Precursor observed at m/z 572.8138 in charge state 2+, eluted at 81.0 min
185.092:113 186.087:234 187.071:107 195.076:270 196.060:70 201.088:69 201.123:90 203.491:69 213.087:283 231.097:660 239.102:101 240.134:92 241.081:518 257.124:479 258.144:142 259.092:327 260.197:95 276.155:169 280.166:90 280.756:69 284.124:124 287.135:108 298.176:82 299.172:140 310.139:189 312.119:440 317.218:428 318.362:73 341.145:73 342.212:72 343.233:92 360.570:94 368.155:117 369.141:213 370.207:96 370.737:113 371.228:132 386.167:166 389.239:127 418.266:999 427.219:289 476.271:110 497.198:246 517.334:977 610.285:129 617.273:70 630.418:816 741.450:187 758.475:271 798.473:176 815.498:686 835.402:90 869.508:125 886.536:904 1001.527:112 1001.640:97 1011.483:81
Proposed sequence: EEAGQIVTGLK (firm, 99%)
Formula: C49H85N13O18 | Theoretical neutral mass: 1143.6136 Da | Explained intensity: 75% | Cleavages seen: 8 of 10 | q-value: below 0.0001 | Source protein: Argininosuccinate lyase (argH, Q8KDJ5) | Location: 61-71 | Order not shown by the fragments: L10-K11
Assignments:
186.087: int GQ
201.088: int EA
201.123: int VT
231.097: a2
240.134: int VTG-H2O
241.081: b2-H2O
257.124: int AGQ
258.144: int VTG
259.092: b2
260.197: y2
299.172: int GQI
312.119: b3-H2O
317.218: y3
369.141: b4-H2O
370.207: int AGQI
370.737: y7-H2O^2
371.228: y7-NH3^2
386.167: int EAGQ
418.266: y4
497.198: b5-H2O
517.334: y5
610.285: b6-H2O
630.418: y6
741.450: y7-NH3
758.475: y7
798.473: y8-NH3
815.498: y8
869.508: y9-NH3
886.536: y9

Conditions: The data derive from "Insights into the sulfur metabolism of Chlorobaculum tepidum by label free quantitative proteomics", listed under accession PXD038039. The sample was taken from Chlorobaculum tepidum TLS. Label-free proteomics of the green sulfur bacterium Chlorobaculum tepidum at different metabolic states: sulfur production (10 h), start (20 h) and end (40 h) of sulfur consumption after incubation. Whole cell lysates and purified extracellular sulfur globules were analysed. Sample conditions: material: whole cell lysate; time: 20 hours post incubation. Protease: trypsin. MS2 fragmentation method: HCD.